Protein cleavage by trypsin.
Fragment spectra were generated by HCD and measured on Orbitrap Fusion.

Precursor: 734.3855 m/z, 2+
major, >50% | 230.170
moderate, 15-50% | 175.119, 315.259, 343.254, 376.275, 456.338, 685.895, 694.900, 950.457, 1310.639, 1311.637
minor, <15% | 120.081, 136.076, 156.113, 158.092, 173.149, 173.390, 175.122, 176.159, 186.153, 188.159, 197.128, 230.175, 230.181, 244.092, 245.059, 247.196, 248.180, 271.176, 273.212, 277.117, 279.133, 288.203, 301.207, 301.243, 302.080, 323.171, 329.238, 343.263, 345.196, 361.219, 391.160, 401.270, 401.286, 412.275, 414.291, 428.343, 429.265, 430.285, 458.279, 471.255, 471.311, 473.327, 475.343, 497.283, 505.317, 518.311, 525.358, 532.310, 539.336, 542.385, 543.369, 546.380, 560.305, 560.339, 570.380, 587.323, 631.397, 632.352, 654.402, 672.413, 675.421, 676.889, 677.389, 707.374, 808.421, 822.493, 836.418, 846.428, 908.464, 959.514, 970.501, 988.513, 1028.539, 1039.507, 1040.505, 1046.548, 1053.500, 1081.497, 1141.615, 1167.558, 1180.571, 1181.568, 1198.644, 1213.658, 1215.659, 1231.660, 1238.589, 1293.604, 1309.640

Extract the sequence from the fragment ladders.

The 2+ precursor ion, m/z 734.3855, has neutral mass 1466.756 Da.

y-ion series, C-terminus onward, starting at 19.018 (water plus a proton):
y1 175.119: +156.101 = R
y2 288.203: +113.084 = L/I
y4 518.311: +230.108 = a gap that could be E + T, or M + V
y5 632.352: +114.041 = N
y7 908.464: +276.112 = a gap that could be E + F
y8 1039.507: +131.043 = M
y9 1167.558: +128.051 = Q
Last y -> MH+ (whole peptide): 300.21 = A with the terminal +229.16

b ladder (N-terminus first), start = proton (1.007):
b1 301.207: +300.200 = A with the terminal +229.16
b2 429.265: +128.058 = Q
b3 560.305: +131.040 = M
b4 707.374: +147.069 = F
b5 836.418: +129.044 = E
b6 950.457: +114.039 = N
b7 1081.497: +131.040 = M
b8 1180.571: +99.074 = V
From the end of the b ladder to the whole peptide (MH+, less water): 269.18 = a gap that could be L/I + R

The match is [+229.1629]-AQMFENMVIR (calculated mass 1466.758 Da). The ladders do not distinguish L from I.

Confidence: near certain, 99%
Ion assignments: imm F = 120.081 | y1-NH3+ = 158.092 | y1+ = 175.119 | whole tag = 230.170 | y2-NH3+ = 271.176 | a1+ = 273.212 | y2+ = 288.203 | b1+ = 301.207 | int(FEN) = 391.160 | a2+ = 401.270 | b2+ = 429.265 | y4+ = 518.311 | a3+ = 532.310 | b3+ = 560.305 | y5+ = 632.352 | b4+ = 707.374 | a5+ = 808.421 | b5+ = 836.418 | y7+ = 908.464 | b6+ = 950.457 | y8+ = 1039.507 | y8+ isotope = 1040.505 | a7+ = 1053.500 | b7+ = 1081.497 | y9+ = 1167.558 | b8+ = 1180.571 | b8+ isotope = 1181.568